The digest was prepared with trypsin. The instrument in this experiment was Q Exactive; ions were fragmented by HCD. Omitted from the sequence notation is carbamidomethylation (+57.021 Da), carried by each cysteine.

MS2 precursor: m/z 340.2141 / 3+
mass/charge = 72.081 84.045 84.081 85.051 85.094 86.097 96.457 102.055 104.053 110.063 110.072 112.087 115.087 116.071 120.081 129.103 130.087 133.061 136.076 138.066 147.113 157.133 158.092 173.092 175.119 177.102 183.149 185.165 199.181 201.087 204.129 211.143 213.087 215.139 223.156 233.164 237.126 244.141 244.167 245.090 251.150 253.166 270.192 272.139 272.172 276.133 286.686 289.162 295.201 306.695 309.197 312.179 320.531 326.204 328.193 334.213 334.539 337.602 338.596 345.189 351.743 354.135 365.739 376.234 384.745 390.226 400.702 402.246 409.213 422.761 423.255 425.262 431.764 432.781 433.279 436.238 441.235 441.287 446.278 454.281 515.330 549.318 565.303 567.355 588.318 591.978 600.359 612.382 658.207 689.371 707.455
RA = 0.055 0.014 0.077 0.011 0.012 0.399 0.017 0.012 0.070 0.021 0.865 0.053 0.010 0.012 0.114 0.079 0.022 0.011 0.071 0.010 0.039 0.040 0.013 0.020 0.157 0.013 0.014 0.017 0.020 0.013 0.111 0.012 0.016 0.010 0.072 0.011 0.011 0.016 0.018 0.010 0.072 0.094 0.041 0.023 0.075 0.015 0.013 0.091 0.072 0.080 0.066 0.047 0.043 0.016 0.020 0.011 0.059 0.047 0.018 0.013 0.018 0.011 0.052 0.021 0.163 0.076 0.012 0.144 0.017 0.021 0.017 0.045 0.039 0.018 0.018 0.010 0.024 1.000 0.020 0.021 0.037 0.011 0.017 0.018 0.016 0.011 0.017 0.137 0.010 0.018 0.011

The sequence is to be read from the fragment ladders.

Precursor record: m/z 340.2141 | charge 3+ | neutral mass 1017.620 Da.

In the y series, reading runs from the C-terminus and begins at water plus a proton (19.018):
y1 175.119: +156.101 = R
y2 289.162: +114.043 = N
y3 402.246: +113.084 = L/I
y4 515.330: +113.084 = L/I
y5 612.382: +97.052 = P
MH+ minus the last y ion: 406.25 = an unread stretch

That gives [406.25]PLLNR; these steps do not settle the rest. I and L are not distinguished.

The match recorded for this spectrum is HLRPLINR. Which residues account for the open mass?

406.25: HLR, 406.244 by calculation
Peptide mass: 1017.620 Da (calculated).

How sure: 99%
What each peak is: {"175.119": "y1 +R", "289.162": "y2 +N", "402.246": "y3 +I", "515.330": "y4 +L", "612.382": "y5 +P", "306.695": "y5^2", "384.745": "y6^2 +R", "441.287": "y7^2 +L", "251.150": "b2 +HL", "204.129": "b3^2 +R", "309.197": "b5^2 +PL", "365.739": "b6^2 +I", "422.761": "b7^2 +N", "158.092": "y1-NH3", "376.234": "y6-NH3^2", "390.226": "b3-NH3", "244.141": "b4-NH3^2", "600.359": "b5-NH3", "223.156": "a2", "334.213": "precursor-H2O^3", "334.539": "precursor-NH3^3", "183.149": "PL-CO internal", "211.143": "PL internal", "270.192": "LR internal", "86.097": "Imm-L/I", "110.072": "Imm-H", "112.087": "Imm-R-NH3"}